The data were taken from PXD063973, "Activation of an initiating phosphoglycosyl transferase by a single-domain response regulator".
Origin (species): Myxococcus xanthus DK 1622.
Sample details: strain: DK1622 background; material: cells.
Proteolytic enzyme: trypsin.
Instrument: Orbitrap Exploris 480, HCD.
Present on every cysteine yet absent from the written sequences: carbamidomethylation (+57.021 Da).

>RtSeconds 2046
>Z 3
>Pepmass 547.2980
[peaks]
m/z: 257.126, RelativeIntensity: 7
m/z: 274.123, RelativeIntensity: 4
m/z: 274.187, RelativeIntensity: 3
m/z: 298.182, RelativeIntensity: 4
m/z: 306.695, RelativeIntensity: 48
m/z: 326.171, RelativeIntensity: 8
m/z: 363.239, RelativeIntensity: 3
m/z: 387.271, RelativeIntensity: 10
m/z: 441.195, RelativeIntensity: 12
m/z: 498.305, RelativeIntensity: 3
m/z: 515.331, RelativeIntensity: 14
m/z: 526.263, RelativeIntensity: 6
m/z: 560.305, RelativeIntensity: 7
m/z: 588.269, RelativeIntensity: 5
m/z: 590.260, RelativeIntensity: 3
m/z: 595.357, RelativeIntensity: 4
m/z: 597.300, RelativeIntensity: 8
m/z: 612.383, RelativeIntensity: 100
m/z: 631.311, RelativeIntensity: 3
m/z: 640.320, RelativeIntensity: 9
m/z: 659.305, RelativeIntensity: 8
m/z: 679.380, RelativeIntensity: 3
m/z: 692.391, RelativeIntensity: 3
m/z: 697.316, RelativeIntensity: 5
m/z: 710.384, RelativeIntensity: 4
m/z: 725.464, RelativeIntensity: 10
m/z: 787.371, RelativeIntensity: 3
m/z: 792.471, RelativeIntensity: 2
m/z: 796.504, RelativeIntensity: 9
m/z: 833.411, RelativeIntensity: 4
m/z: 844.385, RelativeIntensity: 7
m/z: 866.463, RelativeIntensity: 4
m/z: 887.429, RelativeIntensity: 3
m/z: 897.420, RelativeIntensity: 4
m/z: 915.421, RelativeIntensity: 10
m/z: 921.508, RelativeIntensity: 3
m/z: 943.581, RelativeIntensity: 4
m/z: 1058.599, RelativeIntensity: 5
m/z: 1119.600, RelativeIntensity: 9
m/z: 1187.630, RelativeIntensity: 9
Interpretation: GAGAPVEDFALPQLVR, probability 99%
PTMs: none | Monoisotopic mass: 1638.8730 Da | Precursor error: -0.5 ppm | Explained intensity: 80% | Cleavages seen: 10 of 15 | Precursor neutral mass: 1638.872 Da | Order not shown by the fragments: G1-A4, P5-V6, V15-R16
Matched peaks:
274.19 → y2
387.27 → y3
515.33 → y4
612.38 → y5
306.70 → y5^2
725.46 → y6
363.24 → y6^2
796.50 → y7
943.58 → y8
1058.60 → y9
1187.63 → y10
692.39 → y12^2
257.13 → b4
697.32 → b8
844.39 → b9
915.42 → b10
498.31 → y4-17
595.36 → y5-17
298.18 → y5-17^2
897.42 → b10-18
887.43 → a10
326.17 → int PVE
441.20 → int PVED
588.27 → int PVEDF
659.31 → int PVEDFA